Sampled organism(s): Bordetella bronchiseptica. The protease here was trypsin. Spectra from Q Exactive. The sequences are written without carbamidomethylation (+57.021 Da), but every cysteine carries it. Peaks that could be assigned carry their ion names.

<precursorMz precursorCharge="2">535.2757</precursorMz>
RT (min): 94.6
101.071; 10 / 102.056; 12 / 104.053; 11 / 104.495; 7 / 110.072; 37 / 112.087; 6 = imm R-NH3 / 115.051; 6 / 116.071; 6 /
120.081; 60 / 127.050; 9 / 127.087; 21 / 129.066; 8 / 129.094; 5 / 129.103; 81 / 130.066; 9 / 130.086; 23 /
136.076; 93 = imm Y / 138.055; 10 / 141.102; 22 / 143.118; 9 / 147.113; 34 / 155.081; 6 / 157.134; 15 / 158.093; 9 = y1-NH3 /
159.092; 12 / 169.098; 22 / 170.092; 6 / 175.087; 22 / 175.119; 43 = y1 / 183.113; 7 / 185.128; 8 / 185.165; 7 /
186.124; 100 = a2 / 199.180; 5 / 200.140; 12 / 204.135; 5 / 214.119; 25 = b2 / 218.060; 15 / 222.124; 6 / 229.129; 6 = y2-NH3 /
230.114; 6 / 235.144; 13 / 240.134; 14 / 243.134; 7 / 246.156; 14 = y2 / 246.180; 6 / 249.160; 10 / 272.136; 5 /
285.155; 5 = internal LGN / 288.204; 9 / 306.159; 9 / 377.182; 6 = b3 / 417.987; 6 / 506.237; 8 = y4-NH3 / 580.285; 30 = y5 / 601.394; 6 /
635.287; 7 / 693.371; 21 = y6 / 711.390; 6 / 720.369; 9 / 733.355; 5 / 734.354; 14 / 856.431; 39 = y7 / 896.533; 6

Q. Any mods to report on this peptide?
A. No, nothing to report.

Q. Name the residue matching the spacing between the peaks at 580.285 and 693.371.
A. A residue mass of 113.084, that of leucine or isoleucine (L/I), matches the observed gap of 113.086.

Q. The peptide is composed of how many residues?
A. It has 9 residues.

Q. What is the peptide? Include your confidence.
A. NVYLGNYAR [0.99]

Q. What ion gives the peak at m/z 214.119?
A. The ion observed at m/z 214.119 is b2. It represents the first 2 residues (NV), charge 1+.

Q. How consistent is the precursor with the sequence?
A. Theoretical m/z 535.2749; mass error +1.5 ppm.

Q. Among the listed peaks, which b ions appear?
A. b2 and b3.

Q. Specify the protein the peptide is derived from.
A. Imelysin (L490_1494, A0ABR4RAR2), residues 319 to 327.